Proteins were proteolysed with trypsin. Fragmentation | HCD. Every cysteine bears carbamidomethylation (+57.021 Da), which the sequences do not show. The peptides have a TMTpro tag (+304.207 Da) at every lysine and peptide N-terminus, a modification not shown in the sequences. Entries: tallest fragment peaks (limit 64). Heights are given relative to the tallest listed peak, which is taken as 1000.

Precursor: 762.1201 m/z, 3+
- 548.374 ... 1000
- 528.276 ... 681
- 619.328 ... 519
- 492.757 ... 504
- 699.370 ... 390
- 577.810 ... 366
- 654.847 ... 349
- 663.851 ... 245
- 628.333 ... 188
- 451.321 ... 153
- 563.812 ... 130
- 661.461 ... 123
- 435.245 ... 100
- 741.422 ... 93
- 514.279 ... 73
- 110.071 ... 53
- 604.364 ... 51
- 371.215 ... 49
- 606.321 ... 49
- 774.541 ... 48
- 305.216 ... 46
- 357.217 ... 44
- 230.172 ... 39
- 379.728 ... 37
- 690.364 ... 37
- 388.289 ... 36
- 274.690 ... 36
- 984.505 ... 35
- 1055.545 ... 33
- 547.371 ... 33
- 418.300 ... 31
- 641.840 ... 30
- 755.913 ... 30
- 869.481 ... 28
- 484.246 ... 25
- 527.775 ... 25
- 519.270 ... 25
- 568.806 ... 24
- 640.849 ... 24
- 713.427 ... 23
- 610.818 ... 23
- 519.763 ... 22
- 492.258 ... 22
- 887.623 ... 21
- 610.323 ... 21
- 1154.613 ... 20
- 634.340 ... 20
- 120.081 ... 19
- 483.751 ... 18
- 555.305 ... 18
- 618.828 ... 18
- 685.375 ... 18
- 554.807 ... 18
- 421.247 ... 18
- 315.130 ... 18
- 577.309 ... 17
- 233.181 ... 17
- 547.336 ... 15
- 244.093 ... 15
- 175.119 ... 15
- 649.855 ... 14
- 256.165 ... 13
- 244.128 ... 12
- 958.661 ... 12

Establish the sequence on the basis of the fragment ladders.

A precursor at m/z 762.1201 with charge 3+ means a neutral mass of 2283.338 Da.

y ladder, read from the C-terminal end, beginning with water plus a proton (19.018):
y1 451.321: +432.303 = K(+304.21)
y2 548.374: +97.053 = P
y3 661.461: +113.087 = L/I
y4 774.541: +113.080 = L/I
y5 887.623: +113.082 = L/I
y6 958.661: +71.038 = A
Remainder from the last y ion to MH+: 1325.68 = unidentified residues

From the N-terminus, the b series, with one proton (1.007) as its origin:
b1 418.300: +417.293 = L/I with the terminal +304.21
b2 547.336: +129.036 = E
b3 604.364: +57.028 = G
b4 741.422: +137.058 = H
b5 869.481: +128.059 = Q
b6 984.505: +115.024 = D
b7 1055.545: +71.040 = A
b8 1154.613: +99.068 = V

Joining the ladders at b 1154.613 and y 958.661: 172.08 = perhaps A + T (order unknown)

That gives LEGHQDAV{172.08}ALLLPK; these steps do not settle the rest. L = Leu or Ile.

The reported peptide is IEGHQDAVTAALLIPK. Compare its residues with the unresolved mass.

TA weighs 172.085, for the gap of 172.08.
Its calculated mass is 2283.345 Da, and the precursor gives 2283.338.

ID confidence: secure, 99%
Matched peaks:
ion	m/z
y2	548.37
b7++	528.28
b9-H2O++	619.33
b6++	492.76
b11++	699.37
b8++	577.81
b10-H2O++	654.85
b10++	663.85
b9++	628.33
y1	451.32
y3	661.46
b5++	435.25
b4	741.42
immonium H	110.07
b3	604.36
b4++	371.22
y4	774.54
whole tag	305.22
b11-H2O++	690.36
y2++	274.69
b6	984.51
b7	1055.55
b1	418.30
b12++	755.91
b5	869.48
b6-NH3++	484.25
b7-H2O++	519.27
b8-H2O++	568.81
a4	713.43
b7-NH3++	519.76
y5	887.62
b8	1154.61
b6-H2O++	483.75
internal-QDA	315.13
b2	547.34
internal-QD	244.09
internal-AAL	256.17
internal-TAA	244.13
y6	958.66